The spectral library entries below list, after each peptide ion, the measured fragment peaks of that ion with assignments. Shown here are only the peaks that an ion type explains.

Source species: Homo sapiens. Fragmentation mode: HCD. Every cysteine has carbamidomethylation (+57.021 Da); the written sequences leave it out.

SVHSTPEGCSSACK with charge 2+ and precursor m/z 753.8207
129.102 56 y1-H2O
130.086 14 y1-NH3
133.043 14 imm C(cam)
147.113 34 y1
159.113 18 a2
207.088 23 internal HS-H2O
225.098 22 internal HS
237.134 12 internal VH
306.156 50 b3-H2O
307.143 40 y2
308.135 15 internal HST-H2O
324.166 72 b3
326.146 9 internal HST
378.180 15 y3
393.187 14 b4-H2O
411.198 25 b4
465.212 15 y4
494.234 27 b5-H2O
512.243 10 b5
552.243 21 y5
651.761 14 y12-H2O++
660.768 24 y12++
769.296 34 y7
898.338 11 y8
995.391 100 y9
1096.436 27 y10
Match confidence: 0.99

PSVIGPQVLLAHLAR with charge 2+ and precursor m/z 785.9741
167.082 22 b2-H2O
175.120 19 y1
185.093 14 b2
246.155 12 y2
266.151 38 b3-H2O
284.161 49 b3
369.252 22 a4
397.246 39 b4
436.259 12 b5-H2O
454.267 10 b5
496.302 46 y4
567.337 22 y5
680.417 13 y6
793.508 41 y7
1117.676 68 y10
1174.700 100 y11
Match confidence: 0.99

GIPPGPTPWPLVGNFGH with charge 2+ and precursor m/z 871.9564
110.072 12 imm H
143.118 2 a2
156.077 29 y1
213.099 21 y2
360.167 7 y3
394.245 2 a5
422.239 3 b5
450.236 4 internal PPGPT
531.231 18 y5
630.298 8 y6
777.890 7 y15-H2O++
786.904 100 y15++
840.435 11 y8
1123.564 4 y10
1475.748 4 y14
Match confidence: 0.99